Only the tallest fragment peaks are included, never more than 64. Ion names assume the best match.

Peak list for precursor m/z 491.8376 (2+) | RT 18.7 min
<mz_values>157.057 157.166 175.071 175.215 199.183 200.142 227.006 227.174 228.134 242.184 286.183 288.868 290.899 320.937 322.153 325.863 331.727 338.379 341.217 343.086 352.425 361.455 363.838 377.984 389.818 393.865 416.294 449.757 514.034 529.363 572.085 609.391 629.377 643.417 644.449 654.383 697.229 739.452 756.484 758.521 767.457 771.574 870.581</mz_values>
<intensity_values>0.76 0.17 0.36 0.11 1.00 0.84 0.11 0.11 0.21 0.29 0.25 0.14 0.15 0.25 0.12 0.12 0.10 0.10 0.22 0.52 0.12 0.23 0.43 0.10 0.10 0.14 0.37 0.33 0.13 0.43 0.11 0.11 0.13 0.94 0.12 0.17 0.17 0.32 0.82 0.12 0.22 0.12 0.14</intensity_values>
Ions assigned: 416.294 -> y3 +IKR, 529.363 -> y4 +L, 643.417 -> y5 +N, 756.484 -> y6 +I, 227.174 -> b2 +LL, 286.183 -> y2-NH3, 739.452 -> y6-NH3, 199.183 -> a2, 341.217 -> int. LIN
Plausible peptides:
* LLINLIKR (prob. 99%)
Modified residues: none
Calculated monoisotopic mass: 981.6699 Da
Precursor error: -9.4 ppm
Backbone bonds with an ion: 4 of 7
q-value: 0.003
Neutral mass: 981.661 Da

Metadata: Laying hens under chronic cyclic heat stress were raised at low or high stocking density and fed diets with 0, 74 or 148 g/kg germinated paddy rice in a 2 × 3 factorial design. Serum was sampled at 0, 7 and 14 weeks and analysed by shotgun proteomics to find proteins responding to density and diet. Serum proteins reduced with DTT, alkylated with iodoacetamide, trypsin-digested; nanoLC on C18 (30 min gradient) coupled to Bruker impact II Q-TOF, positive-mode CID MS/MS; each sample injected in triplicate. Sample details: organism: Gallus gallus; strain: Hy-line Brown; material: serum; heat stress: chronic cyclic 27-35 °C; method: nanoLC-MS/MS Q-TOF positive mode. Proteolytic enzyme: trypsin.